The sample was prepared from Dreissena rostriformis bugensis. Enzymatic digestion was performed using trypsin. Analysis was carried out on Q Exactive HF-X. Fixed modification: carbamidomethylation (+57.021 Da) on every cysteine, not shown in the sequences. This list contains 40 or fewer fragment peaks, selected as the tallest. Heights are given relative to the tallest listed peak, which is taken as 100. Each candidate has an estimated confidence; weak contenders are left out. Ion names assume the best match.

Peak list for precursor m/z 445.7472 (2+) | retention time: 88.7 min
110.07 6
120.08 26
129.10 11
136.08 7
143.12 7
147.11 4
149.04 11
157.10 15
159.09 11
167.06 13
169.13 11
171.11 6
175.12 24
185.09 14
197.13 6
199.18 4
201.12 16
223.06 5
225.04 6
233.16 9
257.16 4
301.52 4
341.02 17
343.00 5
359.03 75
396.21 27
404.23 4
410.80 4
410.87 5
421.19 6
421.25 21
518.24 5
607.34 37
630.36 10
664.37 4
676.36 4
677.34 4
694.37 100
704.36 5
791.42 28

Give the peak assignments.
{"175.12": "y1+ +R", "421.25": "y3+ +FV", "607.34": "y4+ +W", "694.37": "y5+ +S", "791.42": "y6+ +P", "396.21": "y6++", "197.13": "b2+ +VP", "257.16": "y2-NH3+", "404.23": "y3-NH3+", "676.36": "y5-H2O+", "677.34": "y5-NH3+", "169.13": "a2+", "157.10": "PS-CO internal", "185.09": "PS internal", "518.24": "PSWF internal", "120.08": "Imm-F", "159.09": "Imm-W"}

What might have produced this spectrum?
VPSWFVR
How sure: almost certain, 99%

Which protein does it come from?
Isoleucine--tRNA ligase, cytoplasmic (DPMN_005150, A0A9D4MP44, Dreissena polymorpha), residues 422 to 428.